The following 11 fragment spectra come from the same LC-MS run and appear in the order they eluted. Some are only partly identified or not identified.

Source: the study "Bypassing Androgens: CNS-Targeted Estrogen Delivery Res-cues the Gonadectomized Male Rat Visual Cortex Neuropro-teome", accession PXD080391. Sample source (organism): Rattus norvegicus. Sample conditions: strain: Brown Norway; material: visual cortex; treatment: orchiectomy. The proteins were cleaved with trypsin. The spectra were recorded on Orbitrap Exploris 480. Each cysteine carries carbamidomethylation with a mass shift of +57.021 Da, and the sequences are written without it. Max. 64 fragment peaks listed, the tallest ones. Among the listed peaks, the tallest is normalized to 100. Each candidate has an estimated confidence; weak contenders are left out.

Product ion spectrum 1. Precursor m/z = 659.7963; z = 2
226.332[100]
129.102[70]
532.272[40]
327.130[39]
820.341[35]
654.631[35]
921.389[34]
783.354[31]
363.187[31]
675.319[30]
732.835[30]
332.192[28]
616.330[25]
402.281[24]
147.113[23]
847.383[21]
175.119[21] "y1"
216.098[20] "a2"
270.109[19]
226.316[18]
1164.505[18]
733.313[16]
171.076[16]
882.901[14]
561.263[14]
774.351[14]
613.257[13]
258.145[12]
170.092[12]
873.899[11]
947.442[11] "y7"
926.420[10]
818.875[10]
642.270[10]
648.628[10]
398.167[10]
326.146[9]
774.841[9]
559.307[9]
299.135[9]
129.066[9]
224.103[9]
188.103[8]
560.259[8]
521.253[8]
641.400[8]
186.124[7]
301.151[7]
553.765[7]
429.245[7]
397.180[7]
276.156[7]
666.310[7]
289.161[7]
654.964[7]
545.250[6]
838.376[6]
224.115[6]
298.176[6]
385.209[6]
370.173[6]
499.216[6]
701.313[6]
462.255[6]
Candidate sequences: {"NEQEEQEEKR": 0.60}

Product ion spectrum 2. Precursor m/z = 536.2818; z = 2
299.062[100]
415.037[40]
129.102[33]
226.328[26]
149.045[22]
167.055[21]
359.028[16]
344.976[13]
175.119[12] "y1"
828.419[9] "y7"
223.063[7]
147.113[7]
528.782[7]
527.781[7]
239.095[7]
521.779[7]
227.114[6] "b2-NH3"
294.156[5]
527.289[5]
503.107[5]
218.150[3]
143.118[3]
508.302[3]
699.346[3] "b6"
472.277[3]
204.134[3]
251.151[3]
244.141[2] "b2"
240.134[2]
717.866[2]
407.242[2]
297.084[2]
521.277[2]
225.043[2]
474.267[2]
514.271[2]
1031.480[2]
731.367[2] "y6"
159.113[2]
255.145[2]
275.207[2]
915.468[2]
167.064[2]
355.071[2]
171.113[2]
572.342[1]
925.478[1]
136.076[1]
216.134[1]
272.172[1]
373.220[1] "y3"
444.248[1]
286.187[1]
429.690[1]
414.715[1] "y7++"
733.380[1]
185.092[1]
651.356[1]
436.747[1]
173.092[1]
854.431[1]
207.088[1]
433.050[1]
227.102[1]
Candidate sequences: {"SRPTQEPTR": 0.85}
Error: +2.0 ppm | Backbone bonds with an ion: 4 of 8 | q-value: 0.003 | Order taken from the database: S1-R2, T4-E6, P7-T8

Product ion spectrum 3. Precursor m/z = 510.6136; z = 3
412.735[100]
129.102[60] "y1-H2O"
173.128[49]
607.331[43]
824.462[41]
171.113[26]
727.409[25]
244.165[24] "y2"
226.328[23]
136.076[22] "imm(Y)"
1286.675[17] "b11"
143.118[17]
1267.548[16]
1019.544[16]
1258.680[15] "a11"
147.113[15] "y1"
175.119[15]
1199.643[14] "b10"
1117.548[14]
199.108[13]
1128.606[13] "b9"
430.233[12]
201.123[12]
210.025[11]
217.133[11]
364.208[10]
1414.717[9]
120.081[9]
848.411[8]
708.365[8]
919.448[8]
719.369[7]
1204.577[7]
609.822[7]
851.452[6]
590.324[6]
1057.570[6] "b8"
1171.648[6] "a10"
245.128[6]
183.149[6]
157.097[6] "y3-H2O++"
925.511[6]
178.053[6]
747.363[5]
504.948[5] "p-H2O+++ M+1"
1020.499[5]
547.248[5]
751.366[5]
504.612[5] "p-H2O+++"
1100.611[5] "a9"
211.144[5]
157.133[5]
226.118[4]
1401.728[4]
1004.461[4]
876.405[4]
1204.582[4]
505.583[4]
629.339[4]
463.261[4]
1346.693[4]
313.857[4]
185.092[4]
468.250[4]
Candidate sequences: {"RRPWYIQGAASPK": 0.90}
Error: -4.8 ppm | Backbone bonds with an ion: 5 of 12 | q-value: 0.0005 | From protein: Voltage-dependent calcium channel subunit alpha-2/delta-1 (Cacna2d1, P54290) | Residues: 239-251 | Order taken from the database: R1-G8
Looks chimeric with: AVTEQGAELSNEER/3 at m/z 511.58, with b2 171.113 | y1 175.119 | y4 547.248 | y6 747.363 | y7 876.405 | y9 1004.461

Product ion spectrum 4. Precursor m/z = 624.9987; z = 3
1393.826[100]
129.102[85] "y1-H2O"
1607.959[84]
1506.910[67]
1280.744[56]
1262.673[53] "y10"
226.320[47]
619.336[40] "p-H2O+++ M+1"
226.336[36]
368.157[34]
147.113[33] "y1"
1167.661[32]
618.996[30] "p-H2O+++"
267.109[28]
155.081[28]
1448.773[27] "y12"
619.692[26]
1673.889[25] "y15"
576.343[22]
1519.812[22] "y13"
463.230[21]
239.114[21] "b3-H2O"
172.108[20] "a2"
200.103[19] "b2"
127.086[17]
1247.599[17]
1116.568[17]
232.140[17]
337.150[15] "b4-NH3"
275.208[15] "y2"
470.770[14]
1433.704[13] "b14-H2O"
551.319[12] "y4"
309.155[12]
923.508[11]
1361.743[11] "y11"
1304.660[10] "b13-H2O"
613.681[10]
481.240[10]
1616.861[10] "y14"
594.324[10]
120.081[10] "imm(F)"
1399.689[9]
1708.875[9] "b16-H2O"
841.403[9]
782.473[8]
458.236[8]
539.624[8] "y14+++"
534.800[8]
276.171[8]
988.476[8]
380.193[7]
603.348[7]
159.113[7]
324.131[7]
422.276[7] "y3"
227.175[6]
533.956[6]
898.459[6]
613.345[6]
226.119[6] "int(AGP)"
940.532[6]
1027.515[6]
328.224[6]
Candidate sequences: {"QAGPASVPLRTEDEFKK": 0.99}
Error: +0.1 ppm | Backbone bonds with an ion: 10 of 16 | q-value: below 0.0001 | From protein: Protein disulfide-isomerase A3 (Pdia3, P11598) | Residues: 131-147 | Order taken from the database: Q1-A2, P8-D13

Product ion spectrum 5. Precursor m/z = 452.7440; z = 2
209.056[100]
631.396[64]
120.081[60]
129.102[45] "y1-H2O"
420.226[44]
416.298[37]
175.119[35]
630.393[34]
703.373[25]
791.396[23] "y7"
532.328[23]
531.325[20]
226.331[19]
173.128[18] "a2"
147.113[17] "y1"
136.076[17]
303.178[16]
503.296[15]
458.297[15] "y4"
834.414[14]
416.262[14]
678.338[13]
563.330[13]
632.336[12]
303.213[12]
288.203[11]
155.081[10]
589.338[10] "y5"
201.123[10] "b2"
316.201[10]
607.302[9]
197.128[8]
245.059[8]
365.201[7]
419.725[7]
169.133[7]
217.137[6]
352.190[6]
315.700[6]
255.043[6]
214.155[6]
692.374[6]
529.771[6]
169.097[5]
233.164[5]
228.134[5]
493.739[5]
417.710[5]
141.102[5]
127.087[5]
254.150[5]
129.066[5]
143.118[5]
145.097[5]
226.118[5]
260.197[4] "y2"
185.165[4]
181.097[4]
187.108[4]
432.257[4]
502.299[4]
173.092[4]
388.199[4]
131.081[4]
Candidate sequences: {"ISDMPTIK": 0.90}
Error: -0.1 ppm | Backbone bonds with an ion: 6 of 7 | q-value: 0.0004 | From protein: Glutathione S-transferase A6 (Gsta6, Q6AXY0) | Residues: 188-195 | Order taken from the database: P5-T6

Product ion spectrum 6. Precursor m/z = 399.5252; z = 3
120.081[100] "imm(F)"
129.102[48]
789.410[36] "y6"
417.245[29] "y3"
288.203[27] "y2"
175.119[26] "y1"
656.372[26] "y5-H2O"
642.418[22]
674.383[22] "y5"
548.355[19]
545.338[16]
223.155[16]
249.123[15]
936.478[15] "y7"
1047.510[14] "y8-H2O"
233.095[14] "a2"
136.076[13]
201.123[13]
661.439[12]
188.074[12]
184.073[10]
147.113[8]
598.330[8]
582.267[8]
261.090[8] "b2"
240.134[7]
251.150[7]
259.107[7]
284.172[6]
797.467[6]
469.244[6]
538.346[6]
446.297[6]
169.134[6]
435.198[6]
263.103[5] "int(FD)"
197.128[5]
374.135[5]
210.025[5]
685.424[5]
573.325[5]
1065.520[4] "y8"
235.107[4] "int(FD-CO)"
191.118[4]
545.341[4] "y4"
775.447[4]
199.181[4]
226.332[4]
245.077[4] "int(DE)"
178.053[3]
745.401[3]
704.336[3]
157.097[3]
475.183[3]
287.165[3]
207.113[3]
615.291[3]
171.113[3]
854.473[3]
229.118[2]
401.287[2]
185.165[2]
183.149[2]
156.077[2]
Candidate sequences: {"MEFDEKELR": 0.99}
Error: -0.5 ppm | Backbone bonds with an ion: 8 of 8 | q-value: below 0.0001 | From protein: Dynamin-1 (Dnm1, P21575) | Residues: 377-385 | Order taken from the database: none

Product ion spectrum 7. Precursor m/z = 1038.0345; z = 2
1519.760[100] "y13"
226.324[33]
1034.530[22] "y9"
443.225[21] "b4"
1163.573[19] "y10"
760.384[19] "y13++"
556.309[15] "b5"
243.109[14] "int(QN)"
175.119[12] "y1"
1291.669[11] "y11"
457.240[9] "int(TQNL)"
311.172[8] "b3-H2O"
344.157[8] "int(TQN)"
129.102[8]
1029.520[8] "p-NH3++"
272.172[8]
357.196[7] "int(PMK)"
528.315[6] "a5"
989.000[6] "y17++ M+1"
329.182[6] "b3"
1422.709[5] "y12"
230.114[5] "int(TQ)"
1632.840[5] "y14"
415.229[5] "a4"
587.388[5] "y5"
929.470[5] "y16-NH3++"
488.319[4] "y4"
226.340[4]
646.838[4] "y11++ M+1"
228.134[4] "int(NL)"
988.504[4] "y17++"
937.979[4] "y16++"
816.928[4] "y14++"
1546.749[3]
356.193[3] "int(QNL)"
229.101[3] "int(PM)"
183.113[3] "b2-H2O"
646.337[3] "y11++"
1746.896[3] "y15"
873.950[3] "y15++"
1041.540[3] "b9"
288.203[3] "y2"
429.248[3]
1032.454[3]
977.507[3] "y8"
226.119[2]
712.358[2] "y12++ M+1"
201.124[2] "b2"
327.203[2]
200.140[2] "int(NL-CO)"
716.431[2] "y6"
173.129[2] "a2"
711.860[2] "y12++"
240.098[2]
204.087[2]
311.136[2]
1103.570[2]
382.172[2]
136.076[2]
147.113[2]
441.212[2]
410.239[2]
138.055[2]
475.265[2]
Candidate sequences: {"VTQNLPMKEGCTEVSLLR": 0.99}
Error: -0.3 ppm | Backbone bonds with an ion: 15 of 17 | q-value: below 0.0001 | From protein: Heterogeneous nuclear ribonucleoprotein U-like protein 2 (Hnrnpul2, A6HZV0) | Residues: 309-326 | Order taken from the database: C11-T12, S15-L16

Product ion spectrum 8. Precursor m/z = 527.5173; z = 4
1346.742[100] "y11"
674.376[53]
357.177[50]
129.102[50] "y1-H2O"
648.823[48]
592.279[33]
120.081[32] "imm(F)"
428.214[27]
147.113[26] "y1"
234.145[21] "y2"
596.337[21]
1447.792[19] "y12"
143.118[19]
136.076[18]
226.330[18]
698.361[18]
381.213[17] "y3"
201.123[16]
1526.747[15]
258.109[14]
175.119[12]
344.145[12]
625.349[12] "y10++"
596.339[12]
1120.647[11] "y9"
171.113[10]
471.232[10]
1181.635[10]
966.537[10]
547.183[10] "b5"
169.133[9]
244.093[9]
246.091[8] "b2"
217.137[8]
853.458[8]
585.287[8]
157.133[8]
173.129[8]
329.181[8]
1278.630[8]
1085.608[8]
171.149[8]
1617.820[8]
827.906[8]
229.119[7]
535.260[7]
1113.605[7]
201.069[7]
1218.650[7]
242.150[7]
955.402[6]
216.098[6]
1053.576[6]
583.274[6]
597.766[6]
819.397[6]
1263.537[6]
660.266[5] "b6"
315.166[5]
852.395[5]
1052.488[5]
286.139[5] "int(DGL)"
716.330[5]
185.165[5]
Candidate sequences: {"MNEDGLTPEQRVDKIFSK": 0.99}
Error: -0.7 ppm | Backbone bonds with an ion: 9 of 17 | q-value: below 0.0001 | From protein: Visinin-like protein 1 (Vsnl1, P62762) | Residues: 140-157 | Order taken from the database: M1-N2, E3-G5, Q10-I15
Looks chimeric with: IDDLQMVLNQTEDHRQR/4 at m/z 528.51, with y1 175.119 | b2 229.119 | b3 344.145 | b5 585.287 | y4 596.337 | b6 716.330 | y12 1526.747

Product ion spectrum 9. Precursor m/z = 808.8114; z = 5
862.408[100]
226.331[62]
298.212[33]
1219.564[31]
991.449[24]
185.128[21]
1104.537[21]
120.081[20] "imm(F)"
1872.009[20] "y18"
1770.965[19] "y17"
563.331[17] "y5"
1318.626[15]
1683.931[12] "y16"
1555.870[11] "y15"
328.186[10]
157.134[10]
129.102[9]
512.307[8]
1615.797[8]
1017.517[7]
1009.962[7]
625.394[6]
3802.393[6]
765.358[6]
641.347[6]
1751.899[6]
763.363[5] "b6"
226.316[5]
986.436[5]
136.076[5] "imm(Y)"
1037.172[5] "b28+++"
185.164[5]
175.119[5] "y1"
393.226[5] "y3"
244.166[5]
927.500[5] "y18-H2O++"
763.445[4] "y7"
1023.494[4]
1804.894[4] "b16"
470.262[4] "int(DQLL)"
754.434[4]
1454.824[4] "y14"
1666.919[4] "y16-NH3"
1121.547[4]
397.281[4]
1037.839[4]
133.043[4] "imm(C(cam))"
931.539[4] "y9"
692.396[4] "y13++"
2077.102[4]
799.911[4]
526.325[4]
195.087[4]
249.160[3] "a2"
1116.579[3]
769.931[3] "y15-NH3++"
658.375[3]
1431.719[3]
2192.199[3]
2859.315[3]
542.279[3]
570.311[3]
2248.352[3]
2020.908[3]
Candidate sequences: {"LYKDDQLLDDGKTLGECGFTSQTARPQAPATVGLAFR": 0.90}
Error: +2.4 ppm | Backbone bonds with an ion: 13 of 36 | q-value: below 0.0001 | Order taken from the database: L1-Q6, L7-E16, C17-F19, R25-A28, P29-A30, T31-V32, G33-L34, A35-F36
Looks chimeric with: AILVDLEPGTMDSVR/2 at m/z 808.42, with b2 185.128 | b3 298.212 | b4 397.281 | b5 512.307 | b6 625.394 | b7 754.434 | y7 765.358 | y8 862.408 | y9 991.449 | y10 1104.537 | y11 1219.564 | y12 1318.626 | y13 1431.719

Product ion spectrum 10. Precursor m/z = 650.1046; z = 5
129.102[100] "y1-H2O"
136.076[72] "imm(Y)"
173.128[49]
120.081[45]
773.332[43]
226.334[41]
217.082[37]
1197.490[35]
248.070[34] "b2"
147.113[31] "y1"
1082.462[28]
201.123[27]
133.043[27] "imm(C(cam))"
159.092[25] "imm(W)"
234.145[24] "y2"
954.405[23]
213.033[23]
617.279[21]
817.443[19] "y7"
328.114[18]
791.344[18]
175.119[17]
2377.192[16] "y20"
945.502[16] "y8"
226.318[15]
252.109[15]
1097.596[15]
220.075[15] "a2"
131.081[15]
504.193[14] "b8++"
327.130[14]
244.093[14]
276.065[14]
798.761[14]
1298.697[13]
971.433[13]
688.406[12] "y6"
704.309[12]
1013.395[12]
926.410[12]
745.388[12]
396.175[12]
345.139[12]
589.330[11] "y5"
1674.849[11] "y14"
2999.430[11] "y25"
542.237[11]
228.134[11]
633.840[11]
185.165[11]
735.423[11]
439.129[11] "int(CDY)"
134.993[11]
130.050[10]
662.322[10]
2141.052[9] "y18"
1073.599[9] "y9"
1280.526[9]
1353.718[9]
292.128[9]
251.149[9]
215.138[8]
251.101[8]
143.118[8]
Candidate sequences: {"SCCDYALHVDITHWNDSVKQEVQNLSK": 0.90}
Error: -0.1 ppm | Backbone bonds with an ion: 12 of 26 | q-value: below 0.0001 | From protein: Dihydropyrimidinase-related protein 3 (Dpysl3, Q62952) | Residues: 131-157 | Order taken from the database: S1-C2, C3-L7, D10-H13, W14-V18, Q23-L25

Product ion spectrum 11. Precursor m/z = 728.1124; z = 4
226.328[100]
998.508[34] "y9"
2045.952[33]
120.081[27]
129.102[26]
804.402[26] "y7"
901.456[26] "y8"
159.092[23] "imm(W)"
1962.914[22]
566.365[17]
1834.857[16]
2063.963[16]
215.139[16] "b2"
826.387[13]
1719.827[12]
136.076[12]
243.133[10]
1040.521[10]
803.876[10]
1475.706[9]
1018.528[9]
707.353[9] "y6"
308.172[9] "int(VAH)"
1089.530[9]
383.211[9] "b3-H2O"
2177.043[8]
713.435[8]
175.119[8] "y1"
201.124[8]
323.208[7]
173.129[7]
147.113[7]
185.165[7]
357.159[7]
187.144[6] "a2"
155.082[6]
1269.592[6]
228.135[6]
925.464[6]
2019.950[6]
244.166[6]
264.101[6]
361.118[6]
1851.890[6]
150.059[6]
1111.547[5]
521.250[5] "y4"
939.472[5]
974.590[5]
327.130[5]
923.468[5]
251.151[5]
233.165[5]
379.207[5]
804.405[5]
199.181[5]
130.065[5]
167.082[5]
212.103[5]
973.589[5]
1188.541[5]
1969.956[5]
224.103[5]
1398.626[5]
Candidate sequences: {"ITWLEGTEASLSCVAHGVPPPSVSCVR": 0.90}
Error: -0.2 ppm | Backbone bonds with an ion: 7 of 26 | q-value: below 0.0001 | From protein: Intercellular adhesion molecule 5 (Icam5, D4A435) | Residues: 502-528 | Order taken from the database: I1-T2, W3-V18, S22-V23, S24-V26
Looks chimeric with: CPVPELLGGPSVFIFPPKPK/3 at m/z 727.07, with y1 147.113 | y2 244.166 | b3 357.159 | y5 566.365 | y6 713.435 | b9 923.468 | y8 973.589